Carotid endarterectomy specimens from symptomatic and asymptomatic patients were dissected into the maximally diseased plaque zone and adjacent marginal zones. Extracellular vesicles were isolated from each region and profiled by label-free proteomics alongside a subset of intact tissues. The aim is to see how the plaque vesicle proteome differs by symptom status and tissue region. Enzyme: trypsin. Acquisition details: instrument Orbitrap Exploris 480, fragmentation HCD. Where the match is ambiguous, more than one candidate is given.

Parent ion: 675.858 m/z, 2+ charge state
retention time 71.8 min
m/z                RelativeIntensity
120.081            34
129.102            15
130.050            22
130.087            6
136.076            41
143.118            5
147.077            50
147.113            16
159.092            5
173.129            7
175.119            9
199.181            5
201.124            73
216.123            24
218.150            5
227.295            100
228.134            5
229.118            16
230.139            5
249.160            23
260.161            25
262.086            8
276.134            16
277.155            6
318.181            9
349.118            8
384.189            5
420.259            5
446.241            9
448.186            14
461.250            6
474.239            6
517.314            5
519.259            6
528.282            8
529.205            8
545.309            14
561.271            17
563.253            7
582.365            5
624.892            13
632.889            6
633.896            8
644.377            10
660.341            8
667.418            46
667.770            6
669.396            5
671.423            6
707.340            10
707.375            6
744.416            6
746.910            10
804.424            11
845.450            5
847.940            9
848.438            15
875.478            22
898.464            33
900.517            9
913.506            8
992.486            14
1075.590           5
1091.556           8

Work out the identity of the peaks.
120.081 is Imm-F, 130.050 is y(1)-NH3, 143.118 is a(2), 147.077 is y(1), 260.161 is y(2), 262.086 is int(GGM(+15.99)), 318.181 is b(3), 349.118 is int(SGGM(+15.99)), 446.241 is b(4), 517.314 is a(5), 528.282 is b(5)-NH3, 545.309 is b(5), 644.377 is b(6), 707.340 is y(7), 845.450 is b(9), 992.486 is b(10), 1091.556 is b(11)

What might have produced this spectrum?
GLFQVVSGGM(+15.99)VLQ
Confidence: high, 99%